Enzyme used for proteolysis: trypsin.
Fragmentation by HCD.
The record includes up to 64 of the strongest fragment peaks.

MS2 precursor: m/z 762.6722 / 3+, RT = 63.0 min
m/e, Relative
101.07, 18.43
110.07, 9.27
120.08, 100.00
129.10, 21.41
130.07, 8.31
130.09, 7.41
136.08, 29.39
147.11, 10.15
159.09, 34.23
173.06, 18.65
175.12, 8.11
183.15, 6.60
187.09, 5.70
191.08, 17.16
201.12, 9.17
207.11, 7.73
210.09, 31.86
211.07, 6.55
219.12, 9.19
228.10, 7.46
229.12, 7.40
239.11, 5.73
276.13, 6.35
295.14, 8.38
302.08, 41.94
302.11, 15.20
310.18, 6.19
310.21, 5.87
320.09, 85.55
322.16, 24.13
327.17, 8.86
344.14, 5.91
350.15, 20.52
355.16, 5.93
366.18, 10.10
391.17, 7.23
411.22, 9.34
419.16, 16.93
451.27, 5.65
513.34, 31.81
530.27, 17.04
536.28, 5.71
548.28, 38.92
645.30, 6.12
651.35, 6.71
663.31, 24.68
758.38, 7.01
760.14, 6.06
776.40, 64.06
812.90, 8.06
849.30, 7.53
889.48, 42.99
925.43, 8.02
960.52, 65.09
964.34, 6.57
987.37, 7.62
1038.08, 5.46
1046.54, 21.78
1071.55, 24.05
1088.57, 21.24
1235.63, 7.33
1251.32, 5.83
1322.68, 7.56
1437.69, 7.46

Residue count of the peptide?
Length: 19 residues.

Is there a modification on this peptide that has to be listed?
Yes. Modification entry: deamidation on N1 and oxidation on M3.

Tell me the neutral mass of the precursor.
In daltons, 2284.995, from (m/z − 1.00728) × 3.

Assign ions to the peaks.
y1 = 147.11, y2 = 310.18, y3 = 411.22, y4 = 548.28, y5 = 663.31, y6 = 776.40, y7 = 889.48, y8 = 960.52, y9 = 1088.57, y10 = 1235.63, y11 = 1322.68, y12 = 1437.69, b2 = 173.06, b3 = 320.09, b4 = 419.16, b7 = 849.30, b8 = 964.34, y1-H2O = 129.10, y1-NH3 = 130.09, y4-H2O = 530.27, y5-H2O = 645.30, y6-H2O = 758.38, y9-NH3 = 1071.55, y9-NH3++ = 536.28, y15-H2O++ = 925.43, b3-H2O = 302.08, b4-CH4SO = 355.16, b9-CH4SO = 987.37, a4 = 391.17, internal VE-CO = 201.12, internal VE = 229.12, internal HT = 239.11, internal FQ = 276.13, internal DW = 302.11, internal VED = 344.14, imm Q = 101.07, imm H = 110.07, imm F = 120.08, imm Y = 136.08, imm W = 159.09

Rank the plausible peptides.
1. N[Deamidated]GM[Oxidation]VEDWDSFQAILDHTYK (confident)

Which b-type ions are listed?
b2, b3, b4, b7 and b8.

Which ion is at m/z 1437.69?
m/z 1437.69 is assigned as y12, that is, the last 12 residues (DSFQAILDHTYK), charge 1+.